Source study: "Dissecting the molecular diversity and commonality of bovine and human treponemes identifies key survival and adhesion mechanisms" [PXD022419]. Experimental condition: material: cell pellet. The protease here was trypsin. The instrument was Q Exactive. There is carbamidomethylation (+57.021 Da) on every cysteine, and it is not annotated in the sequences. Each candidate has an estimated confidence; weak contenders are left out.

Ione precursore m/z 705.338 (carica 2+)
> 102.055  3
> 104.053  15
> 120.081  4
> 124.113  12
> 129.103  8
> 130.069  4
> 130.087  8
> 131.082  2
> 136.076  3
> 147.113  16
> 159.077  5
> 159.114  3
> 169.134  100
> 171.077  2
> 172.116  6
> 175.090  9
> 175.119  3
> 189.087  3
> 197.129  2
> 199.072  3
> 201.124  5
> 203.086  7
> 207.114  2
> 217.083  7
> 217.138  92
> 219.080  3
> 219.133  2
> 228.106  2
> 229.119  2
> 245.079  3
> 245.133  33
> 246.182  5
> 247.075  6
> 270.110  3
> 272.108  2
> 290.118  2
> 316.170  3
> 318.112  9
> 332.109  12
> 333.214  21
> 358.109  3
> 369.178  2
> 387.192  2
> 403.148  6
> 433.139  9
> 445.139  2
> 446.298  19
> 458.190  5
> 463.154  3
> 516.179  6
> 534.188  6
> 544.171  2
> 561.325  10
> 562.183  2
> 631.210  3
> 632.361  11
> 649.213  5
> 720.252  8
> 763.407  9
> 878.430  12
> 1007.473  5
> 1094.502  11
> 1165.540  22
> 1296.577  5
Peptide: IMASEDMADISVK [99%]
Modifications: none
Chemical formula: C58H100N14O22S2
Calculated monoisotopic mass: 1408.6578 Da
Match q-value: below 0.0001
Residues whose order the peaks leave open: none
What each peak is: y1+ at 147.113, y2+ at 246.182, y3+ at 333.214, y4+ at 446.298, y5+ at 561.325, y6+ at 632.361, y7+ at 763.407, y8+ at 878.430, y9+ at 1007.473, y10+ at 1094.502, y11+ at 1165.540, y12+ at 1296.577, b2+ at 245.133, b3+ at 316.170, y1-H2O+ at 129.103, y1-NH3+ at 130.087, a2+ at 217.138, int AS-CO at 131.082, int AS at 159.077, int MA-CO at 175.090, int SE-CO at 189.087, int SE-H2O at 199.072, int IS at 201.124, int MA at 203.086, int SE at 217.083, int DM-CO at 219.080, int DI at 229.119, int ED at 245.079, int DM at 247.075, int MAS-H2O at 272.108, int MAS at 290.118, int DMA at 318.112, int SED at 332.109, int ASED at 403.148, int DMAD at 433.139, imm E at 102.055, imm M at 104.053